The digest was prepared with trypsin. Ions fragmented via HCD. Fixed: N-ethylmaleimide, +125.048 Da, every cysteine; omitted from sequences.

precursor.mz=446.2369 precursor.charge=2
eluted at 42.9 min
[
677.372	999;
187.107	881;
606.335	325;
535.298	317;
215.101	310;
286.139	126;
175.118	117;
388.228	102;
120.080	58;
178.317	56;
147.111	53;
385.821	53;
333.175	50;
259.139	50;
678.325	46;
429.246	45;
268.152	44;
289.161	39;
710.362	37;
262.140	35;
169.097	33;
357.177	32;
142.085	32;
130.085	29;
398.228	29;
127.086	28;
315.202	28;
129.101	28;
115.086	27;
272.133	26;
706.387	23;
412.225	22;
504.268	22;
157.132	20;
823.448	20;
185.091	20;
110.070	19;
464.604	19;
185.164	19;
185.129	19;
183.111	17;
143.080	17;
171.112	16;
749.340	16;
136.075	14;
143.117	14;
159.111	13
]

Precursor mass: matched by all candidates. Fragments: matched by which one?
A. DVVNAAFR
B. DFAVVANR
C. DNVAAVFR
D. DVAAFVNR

Select D (DVAAFVNR). Number of matched b and y ions: 3 for A, 2 for B, 1 for C and 10 for D.

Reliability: firm
Marked peaks: 175.118 -> y1 | 289.161 -> y2 | 388.228 -> y3 | 535.298 -> y4 | 268.152 -> y4++ | 606.335 -> y5 | 677.372 -> y6 | 215.101 -> b2 | 286.139 -> b3 | 357.177 -> b4 | 272.133 -> y2-NH3 | 187.107 -> a2 | 115.086 -> int AA-CO | 143.080 -> int AA | 143.117 -> int VA-CO | 171.112 -> int VA | 120.080 -> F immonium